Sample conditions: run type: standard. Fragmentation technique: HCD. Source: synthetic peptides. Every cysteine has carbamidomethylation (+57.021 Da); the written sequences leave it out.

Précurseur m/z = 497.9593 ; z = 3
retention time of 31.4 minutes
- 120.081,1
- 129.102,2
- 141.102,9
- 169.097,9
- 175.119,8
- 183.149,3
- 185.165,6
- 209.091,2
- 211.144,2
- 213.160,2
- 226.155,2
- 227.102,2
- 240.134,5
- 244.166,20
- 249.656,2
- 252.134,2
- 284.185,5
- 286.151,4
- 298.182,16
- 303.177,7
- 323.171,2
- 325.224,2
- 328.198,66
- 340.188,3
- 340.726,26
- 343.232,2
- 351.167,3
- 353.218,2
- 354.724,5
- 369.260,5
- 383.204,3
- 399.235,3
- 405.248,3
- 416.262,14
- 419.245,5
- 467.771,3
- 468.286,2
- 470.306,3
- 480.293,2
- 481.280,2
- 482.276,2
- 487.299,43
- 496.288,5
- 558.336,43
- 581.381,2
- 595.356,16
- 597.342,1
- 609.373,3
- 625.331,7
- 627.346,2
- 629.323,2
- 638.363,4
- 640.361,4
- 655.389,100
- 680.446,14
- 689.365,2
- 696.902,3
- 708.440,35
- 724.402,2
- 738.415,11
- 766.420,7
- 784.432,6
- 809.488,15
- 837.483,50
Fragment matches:
y1: 175.119
y2: 303.177
y3: 416.262
y4: 487.299
y5: 558.336
y6: 655.389
y6 2+: 328.198
y7: 784.432
y11 2+: 640.361
y12 2+: 696.902
b2: 213.160
b3: 369.260
b4 2+: 249.656
b5: 595.356
b5 2+: 298.182
b6: 708.440
b6 2+: 354.724
b7: 837.483
b7 2+: 419.245
b8 2+: 467.771
y2-NH3: 286.151
y3-NH3: 399.235
y6-NH3: 638.363
y7-H2O: 766.420
b4-H2O: 480.293
b4-NH3: 481.280
a2: 185.165
a6: 680.446
a7: 809.488
int(PA-CO): 141.102
int(PA): 169.097
int(PL-CO): 183.149
int(EP-H2O): 209.091
int(PL): 211.144
int(EP): 227.102
int(PAA): 240.134
int(EPL): 340.188
int(PAAL): 353.218
int(REP): 383.204
int(LREP): 496.288
Top candidate: VLREPLEPAALQR (prob. 0.99)
PTMs: none
Molecular formula: C66H114N20O19
Calculated monoisotopic mass: 1490.8569 Da
Bond coverage: 12 of 12
Residues whose order the peaks leave open: none